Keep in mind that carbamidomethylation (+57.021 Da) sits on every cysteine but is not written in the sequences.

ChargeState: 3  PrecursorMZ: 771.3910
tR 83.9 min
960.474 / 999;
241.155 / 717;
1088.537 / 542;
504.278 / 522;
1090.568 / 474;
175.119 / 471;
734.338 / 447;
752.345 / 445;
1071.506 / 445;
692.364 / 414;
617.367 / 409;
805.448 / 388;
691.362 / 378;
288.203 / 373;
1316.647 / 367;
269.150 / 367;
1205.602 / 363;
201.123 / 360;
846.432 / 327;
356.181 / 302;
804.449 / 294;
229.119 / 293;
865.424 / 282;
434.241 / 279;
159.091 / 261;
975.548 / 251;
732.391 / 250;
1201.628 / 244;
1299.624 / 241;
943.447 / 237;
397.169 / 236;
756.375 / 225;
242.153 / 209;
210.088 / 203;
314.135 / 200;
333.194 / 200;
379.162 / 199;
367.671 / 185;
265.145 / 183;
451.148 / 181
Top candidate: (+26.02)-EISPDTTLLDLQNNDISELR, 0.80
Peak labels: 175.119 y1+ +R, 288.203 y2+ +L, 504.278 y4+ +SE, 617.367 y5+ +I, 732.391 y6+ +D, 846.432 y7+ +N, 960.474 y8+ +N, 1088.537 y9+ +Q, 1201.628 y10+ +L, 1316.647 y11+ +D, 269.150 b2+ +(+26.02)-EI, 356.181 b3+ +S, 943.447 y8-NH3+, 1071.506 y9-NH3+, 1299.624 y11-NH3+, 752.345 b7-H2O+, 865.424 b8-H2O+, 241.155 a2+, 201.123 int IS, 229.119 int LD, 314.135 int PDT

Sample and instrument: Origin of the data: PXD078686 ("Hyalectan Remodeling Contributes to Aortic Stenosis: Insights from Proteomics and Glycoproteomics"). The sample was taken from Homo sapiens. Sample details: material: aortic valve leaflet; extract: 4 M guanidine hydrochloride extract (core matrisome), deglycosylated. Protease: trypsin. Instrument = Q Exactive HF; fragmentation = HCD.